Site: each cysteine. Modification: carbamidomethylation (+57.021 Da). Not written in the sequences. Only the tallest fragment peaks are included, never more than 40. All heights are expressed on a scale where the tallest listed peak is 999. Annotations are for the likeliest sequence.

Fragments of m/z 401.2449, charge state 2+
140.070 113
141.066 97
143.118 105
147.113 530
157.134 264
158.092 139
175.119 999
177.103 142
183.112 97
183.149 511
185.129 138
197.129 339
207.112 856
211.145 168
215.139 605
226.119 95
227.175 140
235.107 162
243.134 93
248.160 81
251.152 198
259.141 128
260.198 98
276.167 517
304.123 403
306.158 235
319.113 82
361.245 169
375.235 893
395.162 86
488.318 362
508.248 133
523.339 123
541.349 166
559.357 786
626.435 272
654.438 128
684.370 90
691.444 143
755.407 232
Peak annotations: 175.119 = y1, 276.167 = y2, 375.235 = y3, 488.318 = y4, 559.357 = y5, 243.134 = b2, 158.092 = y1-NH3, 259.141 = y2-NH3, 541.349 = y5-H2O, 215.139 = a2, 157.134 = int(LA-CO), 185.129 = int(LA)
Leading candidate: ELALVTR 99%
Formula: C35H64N10O11
Monoisotopic mass: 800.4756 Da
Precursor mass error: -0.4 ppm
Bonds covered: 5 of 6
Order taken from the database: E1-L2

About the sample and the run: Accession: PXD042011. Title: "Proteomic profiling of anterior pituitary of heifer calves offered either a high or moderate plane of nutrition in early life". The analysed material came from Bos taurus. Experimental condition: material: anterior pituitary; time: 21 weeks of age. The digestion used trypsin. The fragmentation method was HCD, and the measurements were made on Q Exactive HF.